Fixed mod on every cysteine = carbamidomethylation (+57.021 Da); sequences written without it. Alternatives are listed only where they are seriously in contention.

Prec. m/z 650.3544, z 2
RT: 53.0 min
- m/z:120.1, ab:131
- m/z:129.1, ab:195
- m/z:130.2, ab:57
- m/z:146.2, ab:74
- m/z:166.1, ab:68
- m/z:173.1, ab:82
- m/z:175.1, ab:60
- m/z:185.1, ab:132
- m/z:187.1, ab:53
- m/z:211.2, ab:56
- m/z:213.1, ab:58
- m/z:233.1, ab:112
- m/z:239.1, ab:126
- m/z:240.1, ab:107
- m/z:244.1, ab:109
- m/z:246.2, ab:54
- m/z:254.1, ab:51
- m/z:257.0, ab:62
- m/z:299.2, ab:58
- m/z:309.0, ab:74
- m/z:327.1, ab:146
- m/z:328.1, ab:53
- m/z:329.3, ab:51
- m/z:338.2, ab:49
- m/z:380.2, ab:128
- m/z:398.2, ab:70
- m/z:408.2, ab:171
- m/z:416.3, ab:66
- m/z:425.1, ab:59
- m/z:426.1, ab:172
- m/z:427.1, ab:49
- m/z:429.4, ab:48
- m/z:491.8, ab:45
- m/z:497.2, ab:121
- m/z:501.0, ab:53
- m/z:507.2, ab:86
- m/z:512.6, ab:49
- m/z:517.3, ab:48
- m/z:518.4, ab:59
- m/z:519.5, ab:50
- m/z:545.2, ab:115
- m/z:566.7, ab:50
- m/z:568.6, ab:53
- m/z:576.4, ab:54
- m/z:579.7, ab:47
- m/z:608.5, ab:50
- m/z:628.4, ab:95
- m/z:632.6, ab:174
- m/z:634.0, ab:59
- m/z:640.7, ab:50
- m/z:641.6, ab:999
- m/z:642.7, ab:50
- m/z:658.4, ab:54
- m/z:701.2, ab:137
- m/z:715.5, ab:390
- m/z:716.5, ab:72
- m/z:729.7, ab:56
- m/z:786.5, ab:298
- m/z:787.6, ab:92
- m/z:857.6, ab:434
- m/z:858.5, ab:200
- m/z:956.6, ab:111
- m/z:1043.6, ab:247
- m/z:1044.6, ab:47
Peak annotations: 175.1 -> y1, 246.2 -> y2, 416.3 -> y4, 658.4 -> y6, 715.5 -> y7, 786.5 -> y8, 857.6 -> y9, 429.4 -> y9²⁺, 956.6 -> y10, 1043.6 -> y11, 398.2 -> y4-H2O, 239.1 -> b2-H2O, 327.1 -> b3-NH3, 426.1 -> b4-NH3, 497.2 -> b5-NH3, 641.6 -> parent-H2O²⁺, 427.1 -> b4-NH3+i, 716.5 -> y7+i, 787.6 -> y8+i, 858.5 -> y9+i, 1044.6 -> y11+i
Likeliest peptide: QQSVAAGLEGLAR - confident
Monoisotopic mass: 1298.6943 Da; Precursor mass error: -0.0 ppm; Bond coverage: 9 of 12; Source protein: Bifunctional enzyme IspD/IspF (ispDF, A0AAX3WBI1); Residues: 102-114; Observed mass: 1298.694 Da

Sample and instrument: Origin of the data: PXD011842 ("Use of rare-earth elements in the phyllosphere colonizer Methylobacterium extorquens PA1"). Source organism: Methylorubrum extorquens PA1. The sample: strain: PA1; material: bacterial cells. The digest was prepared with trypsin. Run on Orbitrap Fusion, fragmented with HCD. Fragments were measured at unit resolution, so match them within 0.5 m/z.